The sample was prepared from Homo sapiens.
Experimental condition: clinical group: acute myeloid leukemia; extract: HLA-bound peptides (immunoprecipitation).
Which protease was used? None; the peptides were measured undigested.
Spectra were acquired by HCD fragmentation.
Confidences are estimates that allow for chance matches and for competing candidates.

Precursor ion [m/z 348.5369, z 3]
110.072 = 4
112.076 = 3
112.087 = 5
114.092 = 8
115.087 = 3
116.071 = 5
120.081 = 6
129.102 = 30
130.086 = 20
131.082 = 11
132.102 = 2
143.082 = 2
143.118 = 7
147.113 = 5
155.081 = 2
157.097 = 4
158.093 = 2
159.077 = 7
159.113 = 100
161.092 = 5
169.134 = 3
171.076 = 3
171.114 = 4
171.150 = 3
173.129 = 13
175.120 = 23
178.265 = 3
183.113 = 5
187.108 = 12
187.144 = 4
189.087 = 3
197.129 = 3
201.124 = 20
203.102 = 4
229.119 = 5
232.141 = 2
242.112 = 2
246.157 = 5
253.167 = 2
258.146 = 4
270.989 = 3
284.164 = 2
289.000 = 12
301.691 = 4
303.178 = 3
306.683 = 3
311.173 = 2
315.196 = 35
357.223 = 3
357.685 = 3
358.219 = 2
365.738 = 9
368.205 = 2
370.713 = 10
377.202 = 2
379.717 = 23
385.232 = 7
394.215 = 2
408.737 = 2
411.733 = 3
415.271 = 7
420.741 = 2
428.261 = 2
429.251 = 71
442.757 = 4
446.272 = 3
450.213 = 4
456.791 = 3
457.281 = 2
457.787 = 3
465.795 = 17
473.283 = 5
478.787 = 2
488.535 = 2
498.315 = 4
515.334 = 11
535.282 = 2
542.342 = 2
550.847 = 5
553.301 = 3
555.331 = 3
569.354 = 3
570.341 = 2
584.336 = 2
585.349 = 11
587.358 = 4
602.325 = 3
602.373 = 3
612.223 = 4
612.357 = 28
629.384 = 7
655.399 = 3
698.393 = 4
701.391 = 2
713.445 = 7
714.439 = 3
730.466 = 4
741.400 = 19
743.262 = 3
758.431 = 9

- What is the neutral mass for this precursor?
  First m/z − 1.00728, then × 3: 1042.589 Da.

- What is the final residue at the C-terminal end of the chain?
  R (arginine).

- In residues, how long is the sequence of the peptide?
  Peptide length = 10 residues.

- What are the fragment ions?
  y1 (175.120), y2 (246.157), y6 (629.384), y6 2+ (315.196), y7 (758.431), y7 2+ (379.717), y8 2+ (429.251), y9 2+ (478.787), b2 (187.108), y1-NH3 (158.093), y3-NH3 (385.232), y4-NH3 (498.315), y5-NH3 (555.331), y6-NH3 (612.357), y6-NH3 2+ (306.683), y7-NH3 (741.400), y7-H2O 2+ (370.713), y8-NH3 2+ (420.741), a2 (159.113), GL-CO internal (143.118), GL internal (171.114), VE-CO internal (201.124), VE internal (229.119), immonium R-NH3 (112.087)

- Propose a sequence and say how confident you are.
  SVVEGGLRAR [0.99]